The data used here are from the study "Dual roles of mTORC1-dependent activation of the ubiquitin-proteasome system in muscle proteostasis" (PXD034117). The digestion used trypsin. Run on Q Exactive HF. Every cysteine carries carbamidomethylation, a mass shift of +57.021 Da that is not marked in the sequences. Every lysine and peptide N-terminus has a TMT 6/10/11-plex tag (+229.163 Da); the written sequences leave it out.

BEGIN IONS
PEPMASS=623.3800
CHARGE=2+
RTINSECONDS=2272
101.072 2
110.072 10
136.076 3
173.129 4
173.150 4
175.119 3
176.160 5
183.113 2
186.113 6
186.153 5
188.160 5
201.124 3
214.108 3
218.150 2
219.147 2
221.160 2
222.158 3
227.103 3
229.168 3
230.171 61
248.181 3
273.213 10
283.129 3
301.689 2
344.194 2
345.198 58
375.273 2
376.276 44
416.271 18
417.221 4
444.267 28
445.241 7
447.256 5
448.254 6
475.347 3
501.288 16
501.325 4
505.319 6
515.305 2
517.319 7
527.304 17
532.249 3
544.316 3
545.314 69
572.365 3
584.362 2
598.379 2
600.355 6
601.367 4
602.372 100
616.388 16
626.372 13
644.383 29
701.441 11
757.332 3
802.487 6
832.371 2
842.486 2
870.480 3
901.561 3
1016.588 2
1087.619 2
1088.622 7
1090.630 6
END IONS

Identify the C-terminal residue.
Lysine, written K.

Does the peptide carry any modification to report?
No modification to report.

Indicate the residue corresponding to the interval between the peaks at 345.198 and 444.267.
The gap equals 99.069 and corresponds to valine (V), which has a residue mass of 99.068.

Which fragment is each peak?
376.276 y1 +K | 505.319 y2 +E | 602.372 y3 +P | 701.441 y4 +V | 802.487 y5 +T | 901.561 y6 +V | 345.198 b1 +D | 444.267 b2 +V | 545.314 b3 +T | 644.383 b4 +V | 870.480 b6 +PE | 584.362 y3-H2O | 527.304 b3-H2O | 626.372 b4-H2O | 416.271 a2 | 517.319 a3 | 616.388 a4 | 842.486 a6 | 173.129 int VT-CO | 183.113 int VT-H2O | 201.124 int VT | 227.103 int PE | 230.171 whole tag

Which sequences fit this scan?
* DVTVPEK	0.99

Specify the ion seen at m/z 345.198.
For m/z 345.198, the assignment is b1: the first residue (D), charge 1+.